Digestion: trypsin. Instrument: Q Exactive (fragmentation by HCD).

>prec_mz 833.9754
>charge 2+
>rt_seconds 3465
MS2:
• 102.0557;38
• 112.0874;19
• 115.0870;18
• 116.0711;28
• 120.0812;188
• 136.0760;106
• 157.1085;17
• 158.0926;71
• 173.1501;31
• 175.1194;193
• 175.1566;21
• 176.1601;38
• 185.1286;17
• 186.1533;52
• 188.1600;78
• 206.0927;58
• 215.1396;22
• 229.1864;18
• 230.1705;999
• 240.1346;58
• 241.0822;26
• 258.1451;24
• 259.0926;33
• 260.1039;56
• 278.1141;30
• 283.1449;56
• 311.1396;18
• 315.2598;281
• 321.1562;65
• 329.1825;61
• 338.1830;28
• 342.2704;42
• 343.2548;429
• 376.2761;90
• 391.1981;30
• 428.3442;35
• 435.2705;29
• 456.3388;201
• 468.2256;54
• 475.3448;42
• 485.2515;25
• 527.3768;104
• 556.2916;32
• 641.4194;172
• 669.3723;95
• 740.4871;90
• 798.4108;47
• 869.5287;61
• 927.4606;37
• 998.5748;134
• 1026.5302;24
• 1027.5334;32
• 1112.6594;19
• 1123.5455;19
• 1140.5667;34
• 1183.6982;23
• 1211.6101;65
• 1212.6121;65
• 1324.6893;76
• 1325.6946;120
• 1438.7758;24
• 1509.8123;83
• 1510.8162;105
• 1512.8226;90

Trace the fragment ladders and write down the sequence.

Precursor m/z = 833.9754, charge = 2+, neutral mass = 1665.936 Da.

y fragments, read from the C-terminus, starting with one water and one proton (19.018):
y1 175.1194: +156.1016 = R
y2 338.1830: +163.0636 = Y
y3 485.2515: +147.0685 = F
y4 556.2916: +71.0401 = A
y5 669.3723: +113.0807 = L/I
y6 798.4108: +129.0385 = E
y7 927.4606: +129.0498 = E
y8 1026.5302: +99.0696 = V
y9 1140.5667: +114.0365 = N
y10 1211.6101: +71.0434 = A
y11 1324.6893: +113.0792 = L/I
Delta (MH+ - last y): 342.25 = L/I with the terminal +229.16

From a start of one proton (1.007), the b ions read from the N-terminal end:
b1 343.2548: +342.2475 = L/I with the terminal +229.16
b2 456.3388: +113.0840 = L/I
b3 527.3768: +71.0380 = A
b4 641.4194: +114.0426 = N
b5 740.4871: +99.0677 = V
b6 869.5287: +129.0416 = E
b7 998.5748: +129.0461 = E

The matching sequence is [TMT6plex]-IIANVEEIAFYR, which has a calculated mass of 1665.929 Da. Note that the steps do not separate L from I.

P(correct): 99%
Fragment matches: 102.0557 -> imm E, 112.0874 -> imm R-NH3, 120.0812 -> imm F, 136.0760 -> imm Y, 157.1085 -> y1-H2O, 158.0926 -> y1-NH3, 175.1194 -> y1, 185.1286 -> int(IA), 230.1705 -> tag ion, 241.0822 -> int(EE-H2O), 259.0926 -> int(EE), 283.1449 -> int(FY-CO), 311.1396 -> int(FY), 315.2598 -> a1, 321.1562 -> y2-NH3, 338.1830 -> y2, 343.2548 -> b1, 391.1981 -> y6-NH3^2+, 428.3442 -> a2, 456.3388 -> b2, 468.2256 -> y3-NH3, 485.2515 -> y3, 527.3768 -> b3, 556.2916 -> y4, 641.4194 -> b4, 669.3723 -> y5, 740.4871 -> b5, 798.4108 -> y6, 869.5287 -> b6, 927.4606 -> y7, 998.5748 -> b7, 1026.5302 -> y8, 1123.5455 -> y9-NH3, 1140.5667 -> y9, 1211.6101 -> y10, 1212.6121 -> y10 isotope, 1324.6893 -> y11, 1325.6946 -> y11 isotope